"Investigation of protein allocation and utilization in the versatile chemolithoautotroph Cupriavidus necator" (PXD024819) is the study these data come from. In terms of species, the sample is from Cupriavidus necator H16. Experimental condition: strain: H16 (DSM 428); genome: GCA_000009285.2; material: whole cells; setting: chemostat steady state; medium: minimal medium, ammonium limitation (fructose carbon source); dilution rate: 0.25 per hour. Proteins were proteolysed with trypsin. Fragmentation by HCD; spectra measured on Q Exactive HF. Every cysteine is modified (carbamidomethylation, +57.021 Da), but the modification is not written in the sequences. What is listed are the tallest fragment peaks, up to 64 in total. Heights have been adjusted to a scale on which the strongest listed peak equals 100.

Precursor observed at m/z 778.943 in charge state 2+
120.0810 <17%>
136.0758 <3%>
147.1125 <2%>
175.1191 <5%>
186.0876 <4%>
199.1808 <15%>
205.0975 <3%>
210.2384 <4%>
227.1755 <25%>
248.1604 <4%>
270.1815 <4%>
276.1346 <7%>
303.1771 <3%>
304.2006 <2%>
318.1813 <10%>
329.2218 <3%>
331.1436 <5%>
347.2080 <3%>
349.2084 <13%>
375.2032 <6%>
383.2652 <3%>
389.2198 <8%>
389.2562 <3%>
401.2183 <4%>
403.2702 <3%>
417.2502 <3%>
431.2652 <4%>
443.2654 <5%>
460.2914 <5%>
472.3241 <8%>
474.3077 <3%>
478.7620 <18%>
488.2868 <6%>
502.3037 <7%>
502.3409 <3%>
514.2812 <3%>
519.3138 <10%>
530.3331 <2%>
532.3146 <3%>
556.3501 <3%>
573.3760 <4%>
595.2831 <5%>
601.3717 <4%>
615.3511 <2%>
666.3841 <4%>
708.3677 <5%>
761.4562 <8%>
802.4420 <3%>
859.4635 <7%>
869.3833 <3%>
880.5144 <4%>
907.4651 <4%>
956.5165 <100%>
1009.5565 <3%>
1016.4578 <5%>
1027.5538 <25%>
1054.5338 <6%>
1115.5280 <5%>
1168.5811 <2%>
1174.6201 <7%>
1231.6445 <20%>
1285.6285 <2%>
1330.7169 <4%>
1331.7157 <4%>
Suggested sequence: LLVGFAPGGSADLLAR
Confidence: 65%
Alternatives: LLVGFAPGGSVDVVAR (confidence 35%)
More than one peptide fits the precursor and some of the fragments.
Fragment ions for the first candidate:
mz,ion
175.1191,y1
472.3241,y4
802.4420,y8
859.4635,y9
956.5165,y10
478.7620,y10 2+
1027.5538,y11
514.2812,y11 2+
1174.6201,y12
1231.6445,y13
1330.7169,y14
227.1755,b2
383.2652,b4
530.3331,b5
601.3717,b6
199.1808,a2
502.3409,a5
573.3760,a6
205.0975,internal-GF
270.1815,internal-LVG
375.2032,internal-VGFA
417.2502,internal-LVGF
120.0810,imm F
1331.7157,y14 isotope
Apparently also in the isolation window: AGFQAIHLSEINFQALYEQR, 3+, precursor 779.07. Ions: b3 276.1346, y2 303.1771, y4 595.2831, y5 708.3677, y7 907.4651, b10 1054.5338, y9 1168.5811